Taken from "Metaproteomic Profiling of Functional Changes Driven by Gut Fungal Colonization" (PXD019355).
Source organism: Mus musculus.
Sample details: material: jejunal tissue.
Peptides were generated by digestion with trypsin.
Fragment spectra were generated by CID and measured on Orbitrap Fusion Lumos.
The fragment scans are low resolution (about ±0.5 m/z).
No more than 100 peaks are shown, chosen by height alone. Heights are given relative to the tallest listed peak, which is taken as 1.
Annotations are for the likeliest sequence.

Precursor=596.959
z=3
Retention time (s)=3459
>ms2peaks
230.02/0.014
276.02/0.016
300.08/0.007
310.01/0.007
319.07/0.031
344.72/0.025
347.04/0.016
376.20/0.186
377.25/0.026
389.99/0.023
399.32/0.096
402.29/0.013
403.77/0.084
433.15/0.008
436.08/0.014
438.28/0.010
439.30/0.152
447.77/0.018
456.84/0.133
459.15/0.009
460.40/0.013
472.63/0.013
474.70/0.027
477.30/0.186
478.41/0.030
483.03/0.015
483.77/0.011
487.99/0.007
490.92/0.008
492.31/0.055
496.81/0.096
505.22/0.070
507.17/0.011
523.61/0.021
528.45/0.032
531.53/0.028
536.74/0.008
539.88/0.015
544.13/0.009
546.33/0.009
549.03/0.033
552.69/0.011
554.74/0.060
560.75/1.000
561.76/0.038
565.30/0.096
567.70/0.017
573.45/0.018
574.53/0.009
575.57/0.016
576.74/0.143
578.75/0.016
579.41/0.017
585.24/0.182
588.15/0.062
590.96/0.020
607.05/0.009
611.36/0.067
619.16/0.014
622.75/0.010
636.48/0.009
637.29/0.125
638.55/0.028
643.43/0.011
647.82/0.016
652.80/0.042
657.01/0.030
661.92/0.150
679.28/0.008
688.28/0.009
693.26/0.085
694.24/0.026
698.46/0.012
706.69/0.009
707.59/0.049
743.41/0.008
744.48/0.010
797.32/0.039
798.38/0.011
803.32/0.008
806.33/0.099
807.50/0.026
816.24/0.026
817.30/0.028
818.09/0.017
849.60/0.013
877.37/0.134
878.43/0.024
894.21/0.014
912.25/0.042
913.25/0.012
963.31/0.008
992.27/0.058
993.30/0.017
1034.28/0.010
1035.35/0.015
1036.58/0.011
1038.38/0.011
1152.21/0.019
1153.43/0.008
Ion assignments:
- y1 +K[TMT6plex], 376.20
- y2 +T, 477.30
- y3 +C[Carbamidomethyl], 637.29
- y3 2+, 319.07
- y4 +C[Carbamidomethyl], 797.32
- y4 2+, 399.32
- y5 +D, 912.25
- y5 2+, 456.84
- y6 2+ +A, 492.31
- b4, 693.26
- b5 +L, 806.33
- b5 2+, 403.77
- b6 +A, 877.37
- b6 2+, 439.30
- b7 +D, 992.27
- b7 2+, 496.81
- b8 2+ +C[Carbamidomethyl], 576.74
- y1 13C, 377.25
- y2 13C, 478.41
- b4 13C, 694.24
- y4 13C, 798.38
- b5 13C, 807.50
- b6 13C, 878.43
- y5 13C, 913.25
- b7 13C, 993.30
Putative peptide: [TMT6plex]-NYGELADC[Carbamidomethyl]C[Carbamidomethyl]TK[TMT6plex]
Estimated confidence: 99%
Modifications: a TMT 6/10/11-plex tag on the N-terminus, carbamidomethylation on C8, carbamidomethylation on C9 and a TMT 6/10/11-plex tag on K11
Molecular formula: C69[13C]8H123N17[15N]2O25S2
Monoisotopic mass: 1787.8588 Da
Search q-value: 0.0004
Protein match: Albumin (Alb, P07724)
Position in protein: 107-117
Peptide ends: one end was not made by the enzyme
Order not shown by the fragments: N1-E4